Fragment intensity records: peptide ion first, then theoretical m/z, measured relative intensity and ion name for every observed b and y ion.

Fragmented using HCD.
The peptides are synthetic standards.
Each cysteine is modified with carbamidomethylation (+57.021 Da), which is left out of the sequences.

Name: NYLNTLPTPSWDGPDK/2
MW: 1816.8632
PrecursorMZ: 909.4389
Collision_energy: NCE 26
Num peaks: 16
278.114 13 b2
391.198 19 b3
416.214 6 y4
505.241 4 b4
531.241 2 y5
606.288 10 b5
657.322 3 y12++
717.320 1 y6
719.372 9 b6
901.405 14 y8
1002.453 3 y9
1099.505 100 y10
1212.589 11 y11
1313.637 7 y12
1427.680 9 y13
1540.764 2 y14

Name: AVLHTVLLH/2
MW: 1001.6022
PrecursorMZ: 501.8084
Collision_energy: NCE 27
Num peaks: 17
156.077 100 y1
171.113 24 b2
269.161 13 y2
284.197 4 b3
360.214 43 y6++
382.245 7 y3
416.756 57 y7++
421.256 13 b4
466.290 7 y8++
481.313 9 y4
522.303 9 b5
582.361 33 y5
621.372 12 b6
719.420 35 y6
734.456 28 b7
832.504 18 y7
847.540 22 b8

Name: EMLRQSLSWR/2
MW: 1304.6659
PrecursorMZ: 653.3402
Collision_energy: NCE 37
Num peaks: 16
175.119 100 y1
261.090 42 b2
361.198 16 y2
448.230 26 y3
466.757 11 y7++
523.299 11 y8++
530.276 21 b4
561.314 16 y4
588.819 47 y9++
648.346 53 y5
658.334 5 b5
745.366 16 b6
776.405 63 y6
858.450 21 b7
945.482 47 b8
1131.562 11 b9

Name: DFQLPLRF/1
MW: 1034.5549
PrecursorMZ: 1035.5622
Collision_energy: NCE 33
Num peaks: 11
166.086 1 y1
263.103 13 b2
322.187 5 y2
391.161 41 b3
504.245 9 b4
532.324 19 y4
601.298 4 b5
645.408 7 y5
773.467 18 y6
870.483 12 b7
920.535 100 y7

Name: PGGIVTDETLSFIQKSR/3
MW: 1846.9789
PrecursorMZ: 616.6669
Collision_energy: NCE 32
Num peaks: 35
155.081 28 b2
175.119 16 y1
212.103 46 b3
262.151 18 y2
316.198 7 y5++
325.187 55 b4
389.732 11 y6++
390.246 24 y3
424.255 32 b5
433.248 26 y7++
489.790 11 y8++
518.305 51 y4
525.303 10 b6
540.314 14 y9++
604.835 17 y10++
631.389 47 y5
640.330 21 b7
662.349 19 y11++
712.873 65 y12++
762.407 86 y13++
769.373 16 b8
778.457 42 y6
818.949 9 y14++
847.460 36 y15++
865.489 100 y7
870.420 20 b9
875.970 74 y16++
978.573 26 y8
983.504 5 b10
1070.536 3 b11
1079.621 16 y9
1208.663 7 y10
1323.690 9 y11
1424.738 12 y12
1523.806 2 y13

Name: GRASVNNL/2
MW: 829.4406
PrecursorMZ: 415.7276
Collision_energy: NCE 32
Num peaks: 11
132.102 21 y1
214.130 9 b2
236.137 2 b5++
246.145 8 y2
285.167 5 b3
293.159 2 b6++
350.180 2 b7++
372.199 73 b4
471.267 62 b5
585.310 100 b6
699.353 50 b7

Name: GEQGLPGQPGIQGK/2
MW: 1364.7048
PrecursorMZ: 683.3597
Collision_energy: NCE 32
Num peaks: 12
187.071 16 b2
204.134 3 y2
315.130 7 b3
332.193 6 y3
372.151 13 b4
441.246 3 y9++
485.235 7 b5
599.351 54 y6
784.431 5 y8
881.484 100 y9
994.568 1 y10
1051.589 8 y11

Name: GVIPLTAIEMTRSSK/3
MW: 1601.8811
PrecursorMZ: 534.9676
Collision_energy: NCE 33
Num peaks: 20
147.113 11 y1
157.097 19 b2
234.145 1 y2
270.181 10 b3
321.177 3 y3
419.708 3 y7++
476.250 10 y8++
477.278 5 y4
511.769 10 y9++
562.292 41 y10++
578.326 11 y5
618.834 22 y11++
667.361 100 y12++
709.366 21 y6
723.903 12 y13++
838.409 46 y7
951.493 32 y8
1022.530 25 y9
1123.578 46 y10
1236.662 9 y11